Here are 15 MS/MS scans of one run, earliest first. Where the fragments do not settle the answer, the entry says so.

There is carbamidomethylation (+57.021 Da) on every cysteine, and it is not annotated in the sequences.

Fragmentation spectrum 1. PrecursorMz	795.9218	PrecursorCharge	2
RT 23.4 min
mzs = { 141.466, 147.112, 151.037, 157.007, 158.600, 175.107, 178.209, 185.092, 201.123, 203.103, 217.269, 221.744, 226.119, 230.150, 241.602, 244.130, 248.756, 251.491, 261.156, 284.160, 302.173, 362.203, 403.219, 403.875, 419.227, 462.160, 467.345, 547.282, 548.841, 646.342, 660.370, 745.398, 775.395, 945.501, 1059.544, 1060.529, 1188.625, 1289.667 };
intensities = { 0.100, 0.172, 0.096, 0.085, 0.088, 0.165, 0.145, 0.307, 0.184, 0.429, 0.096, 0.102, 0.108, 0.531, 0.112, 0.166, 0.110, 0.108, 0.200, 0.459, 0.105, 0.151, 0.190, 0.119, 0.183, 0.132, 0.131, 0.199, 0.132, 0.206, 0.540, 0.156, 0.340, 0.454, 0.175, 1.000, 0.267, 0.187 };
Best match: TTVTKDGLN[Deamidated]LQGTNK
Probability: 99%
Also possible: none found
Formula: C66H115N19O26 | Source protein: Lipid/polyisoprenoid-binding YceI-like domain-containing protein (Fjoh_1780, A5FJ04) | Order not fixed by the main ion series: G7-L8
Interpreted peaks:
- y1, 147.112
- a2, 175.107
- b2-H2O, 185.092
- internal TV, 201.123
- b2, 203.103
- internal TK, 230.150
- y2-NH3, 244.130
- y2, 261.156
- b3-H2O, 284.160
- b3, 302.173
- y3, 362.203
- b4, 403.219
- y4, 419.227
- y5, 547.282
- b6, 646.342
- y6, 660.370
- y14(2+), 745.398
- y7, 775.395
- y9, 945.501
- y10, 1060.529
- y11, 1188.625
- y12, 1289.667

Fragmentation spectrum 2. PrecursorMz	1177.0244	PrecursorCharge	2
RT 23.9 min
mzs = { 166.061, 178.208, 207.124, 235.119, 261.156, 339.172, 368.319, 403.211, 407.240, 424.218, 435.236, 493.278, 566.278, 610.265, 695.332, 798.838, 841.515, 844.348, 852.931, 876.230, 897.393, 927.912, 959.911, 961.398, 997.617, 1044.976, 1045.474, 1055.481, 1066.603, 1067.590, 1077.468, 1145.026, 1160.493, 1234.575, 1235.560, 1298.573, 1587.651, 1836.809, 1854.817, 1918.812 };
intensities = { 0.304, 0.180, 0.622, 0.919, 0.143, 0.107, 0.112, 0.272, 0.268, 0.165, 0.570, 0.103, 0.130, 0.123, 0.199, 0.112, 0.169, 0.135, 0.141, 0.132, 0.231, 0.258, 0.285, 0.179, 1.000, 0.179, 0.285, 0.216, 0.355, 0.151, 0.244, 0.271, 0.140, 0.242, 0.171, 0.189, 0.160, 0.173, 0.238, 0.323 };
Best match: SLPHPAYSSN[Deamidated]THVSDM[Oxidation]STYNK
Probability: 90%
Also possible: none found
Formula: C100H149N27O37S | Source protein: Hypothetical lipoprotein (Fjoh_1698, A5FJ83) | Order not fixed by the main ion series: S1-H4, P5-Y7, S8-N10, T11-V13, S14-T18, N20-K21
Interpreted peaks:
- y2, 261.156
- internal PHPA, 403.211
- a4, 407.240
- y3, 424.218
- b4, 435.236
- y6-CH4SO, 695.332
- y8-CH4SO, 897.393
- y17-CH4SO(2+), 927.912
- y17(2+), 959.911
- y8, 961.398
- b10, 1055.481
- precursor-CH4SO(2+), 1145.026
- y11-CH4SO, 1234.575
- y11, 1298.573
- y14, 1587.651
- y17-CH4SO, 1854.817
- y17, 1918.812

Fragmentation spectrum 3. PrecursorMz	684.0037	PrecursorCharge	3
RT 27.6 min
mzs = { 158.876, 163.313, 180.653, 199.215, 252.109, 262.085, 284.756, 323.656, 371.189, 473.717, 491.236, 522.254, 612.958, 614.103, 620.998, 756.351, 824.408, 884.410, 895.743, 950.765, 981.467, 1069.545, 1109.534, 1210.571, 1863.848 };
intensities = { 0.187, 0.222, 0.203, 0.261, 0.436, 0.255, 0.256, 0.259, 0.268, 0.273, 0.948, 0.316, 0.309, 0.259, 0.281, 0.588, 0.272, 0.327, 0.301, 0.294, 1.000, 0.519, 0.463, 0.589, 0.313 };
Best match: HNFQLTVTGAPQW[Oxidation]HNQR
Probability: 35%
Also possible: something unlisted (65%)
Interpreted peaks:
- b2, 252.109
- b6(2+), 371.189
- y7(2+), 491.236
- y5, 756.351
- y6, 884.410
- y7, 981.467
- b10, 1069.545
- y9, 1109.534
- y10, 1210.571

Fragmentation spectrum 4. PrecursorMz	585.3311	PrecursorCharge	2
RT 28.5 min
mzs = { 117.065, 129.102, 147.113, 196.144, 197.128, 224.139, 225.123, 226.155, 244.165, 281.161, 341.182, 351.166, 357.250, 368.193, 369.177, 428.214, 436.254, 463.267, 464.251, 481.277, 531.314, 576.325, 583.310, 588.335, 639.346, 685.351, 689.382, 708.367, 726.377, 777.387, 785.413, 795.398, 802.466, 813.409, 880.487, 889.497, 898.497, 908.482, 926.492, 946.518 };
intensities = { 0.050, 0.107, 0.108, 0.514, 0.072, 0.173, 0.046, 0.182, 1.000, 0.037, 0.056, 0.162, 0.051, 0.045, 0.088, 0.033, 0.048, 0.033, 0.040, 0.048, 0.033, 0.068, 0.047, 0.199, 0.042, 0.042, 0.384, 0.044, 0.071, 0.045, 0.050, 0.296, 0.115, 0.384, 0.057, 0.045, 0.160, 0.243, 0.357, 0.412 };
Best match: no confident match

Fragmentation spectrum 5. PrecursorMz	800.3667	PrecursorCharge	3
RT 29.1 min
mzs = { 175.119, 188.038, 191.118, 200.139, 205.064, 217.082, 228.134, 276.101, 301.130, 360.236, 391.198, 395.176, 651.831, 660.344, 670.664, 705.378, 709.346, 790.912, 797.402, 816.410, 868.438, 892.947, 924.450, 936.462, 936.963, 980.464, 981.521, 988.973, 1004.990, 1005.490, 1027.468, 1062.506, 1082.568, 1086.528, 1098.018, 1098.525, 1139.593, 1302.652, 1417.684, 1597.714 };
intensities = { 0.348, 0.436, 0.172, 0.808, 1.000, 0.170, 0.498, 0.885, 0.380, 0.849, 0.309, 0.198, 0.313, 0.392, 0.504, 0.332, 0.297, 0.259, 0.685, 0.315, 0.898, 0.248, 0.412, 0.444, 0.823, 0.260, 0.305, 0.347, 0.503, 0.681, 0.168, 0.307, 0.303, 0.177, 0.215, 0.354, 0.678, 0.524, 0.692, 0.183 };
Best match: GM[Oxidation]AFESETIDYGTIAHNADGKR
Probability: 99%
Also possible: none found
Formula: C101H155N29O37S | Source protein: DUF1573 domain-containing protein (Fjoh_1722, A5FJ62) | Peptide ends: one end was not made by the enzyme | Order not fixed by the main ion series: G1-M2, S6-E7, T8-I9, N17-D19, G20-K21
Interpreted peaks:
- y1, 175.119
- b2, 205.064
- internal ES, 217.082
- b3, 276.101
- y3, 360.236
- y12(2+), 651.831
- y6, 660.344
- y13(2+), 709.346
- y7, 797.402
- y15(2+), 816.410
- y8, 868.438
- y17(2+), 924.450
- y18-NH3(2+), 980.464
- y9, 981.521
- y18(2+), 988.973
- y19(2+), 1062.506
- y10, 1082.568
- y20(2+), 1098.018
- y20(2+)+i, 1098.525
- y11, 1139.593
- y12, 1302.652
- y13, 1417.684

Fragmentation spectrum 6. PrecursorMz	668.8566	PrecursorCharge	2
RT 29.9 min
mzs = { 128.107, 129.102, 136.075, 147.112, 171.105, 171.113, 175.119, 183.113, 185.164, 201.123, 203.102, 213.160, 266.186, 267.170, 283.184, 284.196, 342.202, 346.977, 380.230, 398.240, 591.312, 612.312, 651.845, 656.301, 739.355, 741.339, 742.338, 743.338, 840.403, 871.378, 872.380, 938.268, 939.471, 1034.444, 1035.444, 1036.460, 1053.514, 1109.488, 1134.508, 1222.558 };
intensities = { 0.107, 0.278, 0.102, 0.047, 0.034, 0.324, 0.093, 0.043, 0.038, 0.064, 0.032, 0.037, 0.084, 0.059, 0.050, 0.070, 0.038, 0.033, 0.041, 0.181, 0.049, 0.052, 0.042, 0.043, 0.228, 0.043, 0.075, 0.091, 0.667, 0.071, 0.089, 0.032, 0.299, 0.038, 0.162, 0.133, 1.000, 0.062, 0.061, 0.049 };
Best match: [Acetyl]-LKNVTGTCVFR
Probability: 85%
Also possible: something unlisted (15%)
Formula: C58H97N17O17S | Source protein: SprB (sprB, A1E5U5) | Order not fixed by the main ion series: G6-F10
Interpreted peaks:
- a1, 128.107
- y1, 175.119
- internal VT-H2O, 183.113
- internal VT, 201.123
- b2-H2O, 266.186
- b2-NH3, 267.170
- b2, 284.196
- b3-H2O, 380.230
- b3, 398.240
- y10(2+), 591.312
- y6, 739.355
- y7, 840.403
- y8, 939.471
- y9, 1053.514

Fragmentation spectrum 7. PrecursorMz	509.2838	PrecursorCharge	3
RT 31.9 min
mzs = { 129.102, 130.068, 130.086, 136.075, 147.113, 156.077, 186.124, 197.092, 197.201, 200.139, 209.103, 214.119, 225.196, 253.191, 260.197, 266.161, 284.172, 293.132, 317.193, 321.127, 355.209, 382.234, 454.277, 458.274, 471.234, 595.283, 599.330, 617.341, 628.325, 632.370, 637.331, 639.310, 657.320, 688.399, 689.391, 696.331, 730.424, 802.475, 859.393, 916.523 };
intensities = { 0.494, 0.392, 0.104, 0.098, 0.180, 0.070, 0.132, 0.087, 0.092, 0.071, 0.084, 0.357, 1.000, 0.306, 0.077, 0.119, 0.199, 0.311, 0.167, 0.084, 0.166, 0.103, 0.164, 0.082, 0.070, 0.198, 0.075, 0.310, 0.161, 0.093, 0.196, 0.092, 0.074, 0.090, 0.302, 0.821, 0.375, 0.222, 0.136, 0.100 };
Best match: [Delta:H(2)C(2)]-IIENDGKLYVAHK
Probability: 85%
Also possible: something unlisted (15%)
Source protein: Hypothetical lipoprotein (Fjoh_0092, A5FNU6) | Order not fixed by the main ion series: I1-I2, N4-D5, G6-K7
Interpreted peaks:
- y1-H2O, 129.102
- y1-NH3, 130.086
- Y immonium, 136.075
- y1, 147.113
- internal GK, 186.124
- internal AH, 209.103
- a2, 225.196
- b2, 253.191
- y2-H2O, 266.161
- y2, 284.172
- y3, 355.209
- b3, 382.234
- y4, 454.277
- y8(2+), 458.274
- internal YVAH, 471.234
- y5, 617.341
- y11-H2O(2+), 628.325
- y11(2+), 637.331
- y6, 730.424

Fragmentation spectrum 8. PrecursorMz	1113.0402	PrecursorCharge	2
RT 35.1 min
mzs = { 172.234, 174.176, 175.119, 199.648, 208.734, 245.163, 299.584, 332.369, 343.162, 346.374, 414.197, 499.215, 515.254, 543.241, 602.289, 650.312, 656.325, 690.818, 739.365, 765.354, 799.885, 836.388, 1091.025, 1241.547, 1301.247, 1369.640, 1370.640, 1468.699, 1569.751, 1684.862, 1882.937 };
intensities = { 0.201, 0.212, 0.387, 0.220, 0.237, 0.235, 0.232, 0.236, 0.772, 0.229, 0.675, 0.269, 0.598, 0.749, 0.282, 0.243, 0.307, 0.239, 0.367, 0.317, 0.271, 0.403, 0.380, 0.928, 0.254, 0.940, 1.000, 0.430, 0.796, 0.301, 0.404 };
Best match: [Delta:H(2)C(2)]-TSGAAELTVKEEFAYSPQDR
Probability: 90%
Also possible: none found
Order not fixed by the main ion series: T1-A4, E11-F13, P17-D19
Interpreted peaks:
- y1, 175.119
- b4, 343.162
- b5, 414.197
- y4, 515.254
- b6, 543.241
- y5, 602.289
- b7, 656.325
- b8-H2O, 739.365
- y6, 765.354
- y7, 836.388
- y10, 1241.547
- y11, 1369.640
- y11+i, 1370.640
- y12, 1468.699
- y13, 1569.751
- y16, 1882.937

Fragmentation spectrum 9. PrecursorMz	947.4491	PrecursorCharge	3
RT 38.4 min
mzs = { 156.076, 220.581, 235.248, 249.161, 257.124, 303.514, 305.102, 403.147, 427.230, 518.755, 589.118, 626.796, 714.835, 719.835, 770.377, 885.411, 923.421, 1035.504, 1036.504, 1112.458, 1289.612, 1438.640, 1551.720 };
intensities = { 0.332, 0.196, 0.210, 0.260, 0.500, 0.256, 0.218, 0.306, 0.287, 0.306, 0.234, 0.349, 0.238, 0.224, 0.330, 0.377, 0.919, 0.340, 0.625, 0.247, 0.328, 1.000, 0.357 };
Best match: ISIDHADGNLTDADIYLQDNQTGITH
Probability: 90%
Also possible: none found
Formula: C120H186N34O46 | Source protein: T9SS C-terminal target domain-containing protein (Fjoh_3818, A5FD96) | Peptide ends: one end was not made by the enzyme | Order not fixed by the main ion series: I1-N9, T11-D12, A13-D14, Y16-Q18, N20-T22, G23-I24
Interpreted peaks:
- y1, 156.076
- y2, 257.124
- internal TDAD, 403.147
- y4, 427.230
- b10(2+), 518.755
- b12(2+), 626.796
- y7, 770.377
- y8, 885.411
- b9, 923.421
- b10, 1036.504
- y11, 1289.612
- b14, 1438.640
- b15, 1551.720

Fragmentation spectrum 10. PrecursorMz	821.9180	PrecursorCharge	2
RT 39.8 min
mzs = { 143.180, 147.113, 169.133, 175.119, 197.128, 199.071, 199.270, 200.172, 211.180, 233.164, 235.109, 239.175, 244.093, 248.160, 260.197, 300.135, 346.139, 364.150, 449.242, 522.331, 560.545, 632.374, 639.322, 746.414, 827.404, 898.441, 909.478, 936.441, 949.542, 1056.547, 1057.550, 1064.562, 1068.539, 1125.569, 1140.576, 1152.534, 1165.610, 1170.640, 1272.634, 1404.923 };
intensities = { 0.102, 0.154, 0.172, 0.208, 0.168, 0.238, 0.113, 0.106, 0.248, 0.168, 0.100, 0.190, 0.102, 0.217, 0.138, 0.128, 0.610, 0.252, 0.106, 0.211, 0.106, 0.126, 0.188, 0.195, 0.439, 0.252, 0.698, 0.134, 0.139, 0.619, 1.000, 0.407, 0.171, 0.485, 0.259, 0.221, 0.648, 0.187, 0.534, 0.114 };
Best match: ESFITDAEVQYVIK selected as M+1
Probability: 90%
Also possible: none found
Formula: C75H116N16O25 | Source protein: YD repeat protein (Fjoh_0606, A5FMC0) | Order not fixed by the main ion series: E1-F3, A7-Q10, Y11-V12
Interpreted peaks:
- y1, 147.113
- b2-H2O, 199.071
- y2, 260.197
- b3-H2O, 346.139
- b3, 364.150
- internal SFIT, 449.242
- y4, 522.331
- y8, 949.542
- y9, 1064.562
- y10, 1165.610

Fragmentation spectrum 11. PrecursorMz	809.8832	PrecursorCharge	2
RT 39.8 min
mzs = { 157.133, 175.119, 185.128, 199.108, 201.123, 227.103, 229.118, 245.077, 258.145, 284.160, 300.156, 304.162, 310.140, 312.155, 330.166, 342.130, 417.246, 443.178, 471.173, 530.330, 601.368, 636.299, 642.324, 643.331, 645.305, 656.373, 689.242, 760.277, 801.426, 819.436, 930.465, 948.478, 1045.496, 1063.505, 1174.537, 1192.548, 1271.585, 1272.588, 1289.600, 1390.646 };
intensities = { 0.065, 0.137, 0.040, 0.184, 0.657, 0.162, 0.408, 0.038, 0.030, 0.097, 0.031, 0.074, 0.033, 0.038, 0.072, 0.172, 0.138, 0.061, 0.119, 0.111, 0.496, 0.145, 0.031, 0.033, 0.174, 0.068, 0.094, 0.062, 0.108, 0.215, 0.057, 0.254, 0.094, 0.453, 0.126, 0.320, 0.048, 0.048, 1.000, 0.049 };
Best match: DLTPEDEW[Dioxidation]ALLER
Probability: 90%
Also possible: none found
Formula: C70H107N17O27 | Source protein: Deoxyhypusine synthase (Fjoh_2810, A5FG35) | Order not fixed by the main ion series: D1-L2
Interpreted peaks:
- internal AL-CO, 157.133
- y1, 175.119
- internal AL, 185.128
- internal TP, 199.108
- a2, 201.123
- internal PE, 227.103
- b2, 229.118
- internal ED, 245.077
- y2, 304.162
- b3-H2O, 312.155
- b3, 330.166
- internal PED, 342.130
- y3, 417.246
- internal TPED, 443.178
- internal PEDE, 471.173
- y4, 530.330
- y5, 601.368
- y10-H2O(2+), 636.299
- y10(2+), 645.305
- internal PEDEW[Dioxidation], 689.242
- internal PEDEW[Dioxidation]A, 760.277
- y6-H2O, 801.426
- y6, 819.436
- y7-H2O, 930.465
- y7, 948.478
- y8-H2O, 1045.496
- y8, 1063.505
- y9-H2O, 1174.537
- y9, 1192.548
- y10-H2O, 1271.585
- y10-H2O+i, 1272.588
- y10, 1289.600
- y11, 1390.646

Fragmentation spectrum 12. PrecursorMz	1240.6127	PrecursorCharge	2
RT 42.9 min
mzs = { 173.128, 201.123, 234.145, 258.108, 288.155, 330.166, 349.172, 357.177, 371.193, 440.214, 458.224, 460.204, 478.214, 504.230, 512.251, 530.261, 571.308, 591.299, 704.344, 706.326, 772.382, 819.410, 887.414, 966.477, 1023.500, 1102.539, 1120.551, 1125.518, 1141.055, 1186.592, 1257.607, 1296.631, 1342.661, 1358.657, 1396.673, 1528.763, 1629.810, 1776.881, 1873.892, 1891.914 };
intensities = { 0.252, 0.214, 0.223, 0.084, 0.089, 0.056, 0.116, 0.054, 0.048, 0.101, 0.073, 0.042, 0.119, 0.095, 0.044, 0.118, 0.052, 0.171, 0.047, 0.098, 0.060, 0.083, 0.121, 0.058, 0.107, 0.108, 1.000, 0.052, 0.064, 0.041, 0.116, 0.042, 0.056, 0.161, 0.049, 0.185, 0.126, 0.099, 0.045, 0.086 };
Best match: TVSSTLDFTGITHPGFLDIEDSK
Probability: 99%
Also possible: none found
Formula: C110H170N26O39 | Source protein: Hypothetical lipoprotein (Fjoh_0092, A5FNU6) | Peptide ends: one end was not made by the enzyme | Order not fixed by the main ion series: T1-V2, S4-L6, G10-I11, S22-K23
Interpreted peaks:
- a2, 173.128
- b2, 201.123
- y2, 234.145
- b3, 288.155
- internal TLD, 330.166
- y3, 349.172
- b4-H2O, 357.177
- b5-H2O, 458.224
- y4-H2O, 460.204
- y4, 478.214
- internal PGFLD, 530.261
- b6-H2O, 571.308
- y5, 591.299
- b7, 704.344
- y6, 706.326
- y7, 819.410
- y8, 966.477
- y9, 1023.500
- y10-H2O, 1102.539
- y10, 1120.551
- y11, 1257.607
- b13-H2O, 1342.661
- y12, 1358.657
- y14, 1528.763
- y15, 1629.810
- y16, 1776.881
- y17-H2O, 1873.892
- y17, 1891.914

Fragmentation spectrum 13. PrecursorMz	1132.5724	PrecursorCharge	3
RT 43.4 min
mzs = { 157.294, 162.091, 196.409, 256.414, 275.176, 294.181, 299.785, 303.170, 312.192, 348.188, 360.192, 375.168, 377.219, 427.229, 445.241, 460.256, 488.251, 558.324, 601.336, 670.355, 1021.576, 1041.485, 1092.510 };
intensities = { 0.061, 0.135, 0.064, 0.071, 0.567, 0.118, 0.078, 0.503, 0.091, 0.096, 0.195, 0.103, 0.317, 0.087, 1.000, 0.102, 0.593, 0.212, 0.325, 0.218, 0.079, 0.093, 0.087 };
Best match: [Delta:H(2)C(2)]-IYGQLSITPLTTPVNCNGM[Oxidation]NNGHITVIPSGGK
Probability: 35%
Also possible: something unlisted (65%)
Interpreted peaks:
- a2, 275.176
- internal ITP-H2O, 294.181
- b2, 303.170
- internal ITP, 312.192
- y4, 348.188
- b3, 360.192
- y5-H2O, 427.229
- y5, 445.241
- a4, 460.256
- b4, 488.251
- y6, 558.324
- b5, 601.336
- b6-H2O, 670.355

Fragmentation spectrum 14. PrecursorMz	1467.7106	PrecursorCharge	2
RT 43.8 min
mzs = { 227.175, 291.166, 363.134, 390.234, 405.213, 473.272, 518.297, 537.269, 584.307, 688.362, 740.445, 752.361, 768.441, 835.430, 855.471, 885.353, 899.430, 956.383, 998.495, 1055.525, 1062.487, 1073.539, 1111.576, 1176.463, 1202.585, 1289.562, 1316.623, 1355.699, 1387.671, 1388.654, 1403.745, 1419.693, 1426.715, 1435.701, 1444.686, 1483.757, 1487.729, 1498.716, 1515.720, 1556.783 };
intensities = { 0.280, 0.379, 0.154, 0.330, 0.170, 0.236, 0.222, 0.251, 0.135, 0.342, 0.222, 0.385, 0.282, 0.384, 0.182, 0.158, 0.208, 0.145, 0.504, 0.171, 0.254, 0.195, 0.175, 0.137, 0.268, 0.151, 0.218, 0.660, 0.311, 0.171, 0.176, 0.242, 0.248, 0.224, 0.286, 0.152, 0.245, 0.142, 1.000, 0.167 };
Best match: IILGYAHSW[Dioxidation]ENAGAPFLYFSQM[Oxidation]VGSK
Probability: 90%
Also possible: none found
Formula: C136H196N32O39S | Source protein: Chitinase ChiA (chiA, A5FB63) | Order not fixed by the main ion series: L3-H7, P15-L17, S20-Q21, G24-K26
Interpreted peaks:
- b2, 227.175
- y3, 291.166
- internal SQM[Oxidation], 363.134
- y4, 390.234
- internal LGYA, 405.213
- y5-CH4SO, 473.272
- y5, 537.269
- y7-CH4SO, 688.362
- a7, 740.445
- y7, 752.361
- b7, 768.441
- y8-CH4SO, 835.430
- b8, 855.471
- y8, 899.430
- y9-CH4SO, 998.495
- b9-H2O, 1055.525
- y9, 1062.487
- b9, 1073.539
- y10-CH4SO, 1111.576
- b10, 1202.585
- y23-NH3(2+), 1289.562
- b11, 1316.623
- y12-CH4SO, 1355.699
- b12, 1387.671
- y12, 1419.693
- precursor-CH4SO(2+), 1435.701
- b13, 1444.686
- y14-CH4SO, 1483.757
- a14, 1487.729
- b14, 1515.720

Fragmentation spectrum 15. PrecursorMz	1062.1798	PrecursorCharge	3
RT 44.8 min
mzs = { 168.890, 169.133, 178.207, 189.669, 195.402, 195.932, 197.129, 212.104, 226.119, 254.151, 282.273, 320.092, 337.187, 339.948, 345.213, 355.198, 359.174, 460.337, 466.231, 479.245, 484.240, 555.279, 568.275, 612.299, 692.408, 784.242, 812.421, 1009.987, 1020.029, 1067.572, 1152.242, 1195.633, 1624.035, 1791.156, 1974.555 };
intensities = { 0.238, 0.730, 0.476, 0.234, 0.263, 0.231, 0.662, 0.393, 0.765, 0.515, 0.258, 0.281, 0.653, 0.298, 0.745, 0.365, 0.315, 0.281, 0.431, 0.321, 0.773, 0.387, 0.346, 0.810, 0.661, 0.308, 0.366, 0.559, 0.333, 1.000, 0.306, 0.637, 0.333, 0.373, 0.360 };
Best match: [Delta:H(2)C(2)]-VAGTEAGVTEPQPNFSACFGAPFMPLHPTK
Probability: 40%
Also possible: something unlisted (60%)
Interpreted peaks:
- a2, 169.133
- b2, 197.129
- internal PN, 212.104
- internal PQ, 226.119
- b3, 254.151
- b4-H2O, 337.187
- y3, 345.213
- b4, 355.198
- internal PNF, 359.174
- b5-H2O, 466.231
- internal MPLH, 479.245
- b5, 484.240
- b6, 555.279
- b7, 612.299
- y6, 692.408
- b9, 812.421
- y18(2+), 1009.987
- y9, 1067.572
- y11, 1195.633

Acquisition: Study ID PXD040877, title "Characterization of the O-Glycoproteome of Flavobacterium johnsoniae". The sample derives from Flavobacterium johnsoniae UW101. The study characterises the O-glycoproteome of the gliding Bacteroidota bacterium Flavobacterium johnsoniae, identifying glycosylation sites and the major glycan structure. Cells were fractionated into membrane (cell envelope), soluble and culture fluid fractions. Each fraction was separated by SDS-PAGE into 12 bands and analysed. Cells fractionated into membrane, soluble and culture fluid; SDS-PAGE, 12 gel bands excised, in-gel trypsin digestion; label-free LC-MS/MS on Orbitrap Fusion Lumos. Recorded for this sample: strain: UW101; extract: SDS-PAGE gel bands, trypsin digest. Protein digestion was performed with trypsin. Measurements were performed with Orbitrap Fusion Lumos as the instrument.